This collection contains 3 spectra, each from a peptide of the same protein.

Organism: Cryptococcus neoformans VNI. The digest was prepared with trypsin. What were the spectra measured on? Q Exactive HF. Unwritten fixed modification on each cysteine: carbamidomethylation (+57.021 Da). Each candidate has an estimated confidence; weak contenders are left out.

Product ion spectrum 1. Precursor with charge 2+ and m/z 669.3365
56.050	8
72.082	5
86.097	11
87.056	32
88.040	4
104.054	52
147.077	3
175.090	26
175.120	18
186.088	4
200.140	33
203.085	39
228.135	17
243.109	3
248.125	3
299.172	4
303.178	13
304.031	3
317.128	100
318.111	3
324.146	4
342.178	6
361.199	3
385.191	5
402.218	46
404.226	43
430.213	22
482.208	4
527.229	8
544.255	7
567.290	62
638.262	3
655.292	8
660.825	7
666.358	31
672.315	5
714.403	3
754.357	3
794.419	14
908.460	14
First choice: MANINQVYTQR (0.99)
Fragment matches: y1 at 175.120; y2 at 303.178; y3 at 404.226; y4 at 567.290; y5 at 666.358; y6 at 794.419; y7 at 908.460; b2 at 203.085; b3 at 317.128; b4 at 430.213; b5 at 544.255; b6 at 672.315; b5-NH3 at 527.229; b6-NH3 at 655.292; b7-NH3 at 754.357; a2 at 175.090; a4 at 402.218; prec-NH3^2+ at 660.825; internal AN at 186.088; internal NI-CO at 200.140; internal NI at 228.135; internal NQ at 243.109; internal ANI at 299.172; internal NIN at 342.178; immonium V at 72.082; immonium L/I at 86.097; immonium N at 87.056; immonium M at 104.054

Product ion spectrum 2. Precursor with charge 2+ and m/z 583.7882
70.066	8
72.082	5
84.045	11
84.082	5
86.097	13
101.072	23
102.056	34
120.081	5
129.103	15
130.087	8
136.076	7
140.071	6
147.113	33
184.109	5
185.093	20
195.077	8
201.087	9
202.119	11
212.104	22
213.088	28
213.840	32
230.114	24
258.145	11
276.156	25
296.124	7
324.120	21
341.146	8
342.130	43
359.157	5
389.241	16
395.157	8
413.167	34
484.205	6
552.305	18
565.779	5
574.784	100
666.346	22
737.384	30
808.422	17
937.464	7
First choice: QTEAANYLEK (0.99)
Fragment matches: y1 at 147.113; y2 at 276.156; y3 at 389.241; y4 at 552.305; y5 at 666.346; y6 at 737.384; y7 at 808.422; y8 at 937.464; b2 at 230.114; b3 at 359.157; y1-H2O at 129.103; y1-NH3 at 130.087; y2-H2O at 258.145; b2-H2O at 212.104; b2-NH3 at 213.088; b3-H2O at 341.146; b3-NH3 at 342.130; b4-NH3 at 413.167; b5-NH3 at 484.205; a1 at 101.072; a2 at 202.119; prec-H2O^2+ at 574.784; internal EA at 201.087; immonium E-H2O at 84.045; immonium K-NH3 at 84.082; immonium L/I at 86.097; immonium E at 102.056; immonium Y at 136.076

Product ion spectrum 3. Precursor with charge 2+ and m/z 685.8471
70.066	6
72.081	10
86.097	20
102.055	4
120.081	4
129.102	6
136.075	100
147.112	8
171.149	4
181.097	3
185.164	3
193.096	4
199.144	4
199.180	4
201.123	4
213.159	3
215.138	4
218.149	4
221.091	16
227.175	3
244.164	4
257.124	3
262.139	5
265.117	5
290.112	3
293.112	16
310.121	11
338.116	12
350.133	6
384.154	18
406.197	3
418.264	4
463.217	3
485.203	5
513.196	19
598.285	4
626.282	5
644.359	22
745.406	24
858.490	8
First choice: YGYEITPESLAK (0.99)
Fragment matches: y1 at 147.112; y2 at 218.149; y4 at 418.264; y6 at 644.359; y7 at 745.406; y8 at 858.490; b2 at 221.091; b3 at 384.154; b4 at 513.196; b5 at 626.282; y1-H2O at 129.102; y2-NH3 at 201.123; a2 at 193.096; a4 at 485.203; a5 at 598.285; internal IT at 215.138; internal YE-CO at 265.117; internal YE at 293.112; internal GYE at 350.133; internal YEI at 406.197; internal GYEI at 463.217; immonium P at 70.066; immonium L/I at 86.097; immonium E at 102.055; immonium Y at 136.075

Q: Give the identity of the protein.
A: Proteasome subunit alpha type (CNAG_04001, J9VJB8).

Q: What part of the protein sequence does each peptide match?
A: YGYEITPESLAK (102-113), MANINQVYTQR (115-125), QTEAANYLEK (169-178).

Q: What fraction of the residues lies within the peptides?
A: 33 of 256 residues; coverage 13%.